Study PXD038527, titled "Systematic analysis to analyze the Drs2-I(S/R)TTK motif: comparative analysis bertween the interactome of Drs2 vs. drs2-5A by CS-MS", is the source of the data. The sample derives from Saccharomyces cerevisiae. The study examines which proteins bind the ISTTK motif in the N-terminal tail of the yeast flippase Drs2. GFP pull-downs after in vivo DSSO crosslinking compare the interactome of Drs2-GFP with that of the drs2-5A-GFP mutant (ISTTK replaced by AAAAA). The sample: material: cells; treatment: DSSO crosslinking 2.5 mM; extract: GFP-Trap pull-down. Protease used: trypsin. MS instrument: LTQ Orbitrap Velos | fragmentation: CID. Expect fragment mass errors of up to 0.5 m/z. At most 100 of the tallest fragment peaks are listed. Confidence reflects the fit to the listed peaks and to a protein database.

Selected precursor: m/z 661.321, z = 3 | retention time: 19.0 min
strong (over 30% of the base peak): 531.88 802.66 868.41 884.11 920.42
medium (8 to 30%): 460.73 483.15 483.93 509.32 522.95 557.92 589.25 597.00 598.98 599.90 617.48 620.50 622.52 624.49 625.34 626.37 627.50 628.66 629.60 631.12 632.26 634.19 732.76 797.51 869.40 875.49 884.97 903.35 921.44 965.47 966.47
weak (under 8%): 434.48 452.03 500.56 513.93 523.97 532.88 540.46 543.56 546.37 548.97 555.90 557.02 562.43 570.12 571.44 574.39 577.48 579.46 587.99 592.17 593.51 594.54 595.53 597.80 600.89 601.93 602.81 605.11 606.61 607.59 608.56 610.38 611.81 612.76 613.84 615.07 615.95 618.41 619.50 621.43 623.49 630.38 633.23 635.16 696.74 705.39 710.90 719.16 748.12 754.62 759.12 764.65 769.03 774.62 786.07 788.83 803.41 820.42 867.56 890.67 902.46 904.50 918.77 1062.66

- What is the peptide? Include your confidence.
  1) SQYSRPSNPPPSSAHQNK (firm)

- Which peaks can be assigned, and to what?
    868.41 y8
  965.47 y9
  483.15 y9²⁺
  531.88 y10²⁺
  589.25 y11²⁺
  802.66 y15²⁺
  884.11 y16²⁺
  920.42 b8
  460.73 b8²⁺
  557.92 b10²⁺
  797.51 b15²⁺
  903.35 b8-NH3
  509.32 b9²⁺ or y4-NH3
  869.40 y8 M+1
  904.50 b8-NH3 M+1
  921.44 b8 M+1
  966.47 y9 M+1

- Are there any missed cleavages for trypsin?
  Zero missed sites.

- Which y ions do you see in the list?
  y8, y9, y10, y11, y15 and y16.

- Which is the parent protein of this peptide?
  Lipid-anchored plasma membrane protein CPP1 (CPP1, P38216), residues 15 to 32.

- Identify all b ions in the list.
  b8, b10 and b15.